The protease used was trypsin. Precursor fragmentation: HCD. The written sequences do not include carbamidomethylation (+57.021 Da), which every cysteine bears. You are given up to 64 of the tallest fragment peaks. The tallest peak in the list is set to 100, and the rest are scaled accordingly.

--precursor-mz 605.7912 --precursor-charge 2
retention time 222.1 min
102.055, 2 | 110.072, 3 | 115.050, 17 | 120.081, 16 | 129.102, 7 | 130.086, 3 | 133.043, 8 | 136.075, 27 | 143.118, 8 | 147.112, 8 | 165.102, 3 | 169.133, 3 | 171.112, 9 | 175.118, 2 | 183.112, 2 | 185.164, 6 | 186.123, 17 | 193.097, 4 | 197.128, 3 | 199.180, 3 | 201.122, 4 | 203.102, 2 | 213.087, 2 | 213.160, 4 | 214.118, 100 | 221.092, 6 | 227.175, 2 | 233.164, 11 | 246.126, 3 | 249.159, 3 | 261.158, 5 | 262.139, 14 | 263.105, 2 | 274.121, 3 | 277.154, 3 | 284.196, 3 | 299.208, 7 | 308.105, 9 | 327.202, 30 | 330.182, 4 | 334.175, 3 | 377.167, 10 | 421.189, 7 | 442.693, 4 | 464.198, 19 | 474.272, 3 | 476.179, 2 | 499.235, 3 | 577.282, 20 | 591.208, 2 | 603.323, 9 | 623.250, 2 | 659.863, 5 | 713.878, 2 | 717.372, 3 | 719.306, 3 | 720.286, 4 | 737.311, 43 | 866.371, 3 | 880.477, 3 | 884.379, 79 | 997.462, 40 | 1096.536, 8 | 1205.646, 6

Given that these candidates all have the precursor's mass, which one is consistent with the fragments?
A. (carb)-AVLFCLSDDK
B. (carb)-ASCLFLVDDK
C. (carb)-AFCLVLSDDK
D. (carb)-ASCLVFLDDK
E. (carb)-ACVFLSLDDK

Which one? A, (carb)-AVLFCLSDDK.

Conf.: 99%
Peak assignments: b1 = 115.050, imm. F = 120.081, y1-18 = 129.102, y1-17 = 130.086, imm. C(cam) = 133.043, y1 = 147.112, int LS-18 = 183.112, int VL-28 = 185.164, a2 = 186.123, int LS = 201.122, int VL = 213.160, b2 = 214.118, int LF-28 = 233.164, int CL-28 = 246.126, int LF = 261.158, y2 = 262.139, int CL = 274.121, a3 = 299.208, int FC = 308.105, b3 = 327.202, y3 = 377.167, int LFC = 421.189, y7^2 = 442.693, y4 = 464.198, b4 = 474.272, int CLSD = 476.179, y8^2 = 499.235, y5 = 577.282, y6-18 = 719.306, y6-17 = 720.286, y6 = 737.311, y7-18 = 866.371, y7 = 884.379, y8 = 997.462, y9 = 1096.536